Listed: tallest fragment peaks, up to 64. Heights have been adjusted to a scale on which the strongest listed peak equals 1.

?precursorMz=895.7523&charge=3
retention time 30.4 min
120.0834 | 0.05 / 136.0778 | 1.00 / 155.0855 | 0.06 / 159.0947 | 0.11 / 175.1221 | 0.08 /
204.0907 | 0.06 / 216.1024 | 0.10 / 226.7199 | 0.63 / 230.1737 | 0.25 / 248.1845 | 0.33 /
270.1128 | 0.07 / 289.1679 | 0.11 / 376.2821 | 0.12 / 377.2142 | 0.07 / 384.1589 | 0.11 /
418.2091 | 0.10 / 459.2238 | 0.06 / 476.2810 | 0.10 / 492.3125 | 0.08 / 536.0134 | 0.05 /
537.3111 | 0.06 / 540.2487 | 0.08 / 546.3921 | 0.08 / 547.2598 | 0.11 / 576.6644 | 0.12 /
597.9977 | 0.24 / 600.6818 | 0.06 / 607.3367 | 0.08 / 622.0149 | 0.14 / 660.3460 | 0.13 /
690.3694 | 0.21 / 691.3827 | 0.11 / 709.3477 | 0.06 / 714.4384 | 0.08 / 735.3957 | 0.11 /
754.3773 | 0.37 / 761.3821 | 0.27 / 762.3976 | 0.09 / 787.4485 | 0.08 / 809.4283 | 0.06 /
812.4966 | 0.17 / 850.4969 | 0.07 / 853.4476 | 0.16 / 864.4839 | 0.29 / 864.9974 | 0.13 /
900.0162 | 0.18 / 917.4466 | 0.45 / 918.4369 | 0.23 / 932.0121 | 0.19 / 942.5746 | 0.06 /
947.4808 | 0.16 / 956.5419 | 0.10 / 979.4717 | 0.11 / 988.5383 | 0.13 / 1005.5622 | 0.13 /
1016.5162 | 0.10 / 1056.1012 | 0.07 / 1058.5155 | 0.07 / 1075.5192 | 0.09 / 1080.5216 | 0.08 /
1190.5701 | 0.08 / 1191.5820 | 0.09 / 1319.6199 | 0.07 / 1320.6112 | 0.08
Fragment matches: Imm-Y = 136.0778; Imm-W = 159.0947; y1 = 175.1221; int. ASG = 216.1024; tag ion = 230.1737; y2 = 289.1679; b1 = 377.2142; y3 = 418.2091; b2 = 476.2810; y4 = 547.2598; y5 = 660.3460; b4 = 754.3773; y6 = 761.3821; y6 13C = 762.3976; b5-CH4SO = 853.4476; b5 = 917.4466; b5 13C = 918.4369; y7 = 947.4808; b6-CH4SO = 1016.5162; y8-NH3 = 1058.5155; y8 = 1075.5192; b6 = 1080.5216; y9 = 1190.5701; y9 13C = 1191.5820; y10 = 1319.6199; y10 13C = 1320.6112
Rank 1: (tmt)-M(ox)VYDYYASGAEDQWTLQ(deam)ENR, probability 95%
Mods: a TMT 6/10/11-plex tag on the N-terminus, oxidation on M1 and deamidation on Q17 | Precursor error: +16.6 ppm | Matched intensity: 49% | Cleavages seen: 15 of 19

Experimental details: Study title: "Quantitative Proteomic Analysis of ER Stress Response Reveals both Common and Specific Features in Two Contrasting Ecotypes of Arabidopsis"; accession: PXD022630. Taxonomy: Arabidopsis thaliana. Conditions of this sample: material: whole seedlings. The enzyme used for digestion was trypsin. These are HCD spectra acquired on Q Exactive.